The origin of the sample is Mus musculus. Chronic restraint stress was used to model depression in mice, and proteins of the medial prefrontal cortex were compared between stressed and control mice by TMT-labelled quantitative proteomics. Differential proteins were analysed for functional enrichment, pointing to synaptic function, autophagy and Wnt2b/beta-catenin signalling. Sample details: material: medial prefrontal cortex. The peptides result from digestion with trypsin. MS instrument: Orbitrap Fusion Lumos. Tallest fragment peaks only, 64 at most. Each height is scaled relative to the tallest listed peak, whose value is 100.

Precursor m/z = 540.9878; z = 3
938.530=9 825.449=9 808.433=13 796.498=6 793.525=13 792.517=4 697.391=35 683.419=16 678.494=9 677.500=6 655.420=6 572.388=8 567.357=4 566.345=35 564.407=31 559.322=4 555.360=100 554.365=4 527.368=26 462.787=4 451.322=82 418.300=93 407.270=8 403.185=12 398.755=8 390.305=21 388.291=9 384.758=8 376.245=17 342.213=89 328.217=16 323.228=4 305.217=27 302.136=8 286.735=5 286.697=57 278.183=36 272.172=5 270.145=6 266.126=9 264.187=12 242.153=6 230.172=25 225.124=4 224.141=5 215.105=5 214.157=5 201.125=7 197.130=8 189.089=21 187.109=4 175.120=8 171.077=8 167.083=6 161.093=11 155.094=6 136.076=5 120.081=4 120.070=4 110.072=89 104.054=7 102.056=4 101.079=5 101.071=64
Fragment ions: 101.071 [imm Q], 104.054 [imm M], 110.072 [imm H], 214.157 [internal-QL-28], 242.153 [internal-QL], 266.126 [internal-HQ], 278.183 [b2^2], 305.217 [cleaved tag], 342.213 [b3^2], 390.305 [a1], 398.755 [b4^2], 418.300 [b1], 451.322 [y1], 462.787 [b5^2], 527.368 [a2], 555.360 [b2], 566.345 [y2], 655.420 [a3], 683.419 [b3], 697.391 [y3], 796.498 [b4], 825.449 [y4], 938.530 [y5]
Best candidate: (+304.21)-LHQLQMDK(+304.21)
Probability correct: 99%
Alternative assignments: -
Precursor error: +6.2 ppm; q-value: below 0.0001; From protein: Nesprin-1 (Syne1, Q6ZWR6); Species: Mus musculus; Neutral mass: 1619.942 Da; Order not fixed by the main ion series: none